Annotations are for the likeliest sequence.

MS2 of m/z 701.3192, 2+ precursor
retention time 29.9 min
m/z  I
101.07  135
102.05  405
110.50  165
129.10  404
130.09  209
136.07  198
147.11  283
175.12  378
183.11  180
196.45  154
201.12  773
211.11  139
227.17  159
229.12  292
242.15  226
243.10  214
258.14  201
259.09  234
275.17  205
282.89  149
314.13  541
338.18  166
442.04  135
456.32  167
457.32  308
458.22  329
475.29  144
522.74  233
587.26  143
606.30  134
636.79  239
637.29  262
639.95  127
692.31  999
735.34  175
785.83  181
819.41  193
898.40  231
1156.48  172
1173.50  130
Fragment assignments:
mz,ion
102.05,a1
136.07,imm. Y
175.12,y1
201.12,a2
211.11,b2-H2O
229.12,b2
259.09,int EE
338.18,y2
458.22,y6^2
522.74,y7^2
587.26,y8^2
606.30,y4-NH3
636.79,y9^2
637.29,y9^2 isotope
692.31,p-H2O^2
735.34,y5-NH3
898.40,y6-NH3
1156.48,y8-NH3
1173.50,y8
Plausible peptides:
  EVEEYEERYR	99%
Formula: C60H88N16O23
Monoisotopic mass: 1400.6208 Da
Mass error: +2.2 ppm
Matched intensity: 56%
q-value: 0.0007
Stretches of unproven order: Y5-R8

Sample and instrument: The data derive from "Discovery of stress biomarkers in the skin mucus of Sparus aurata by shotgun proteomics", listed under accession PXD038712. Derived from Sparus aurata. Sample details: material: skin mucus; treatment: hypoxia. The proteins had been digested by trypsin. The instrument used was Q Exactive.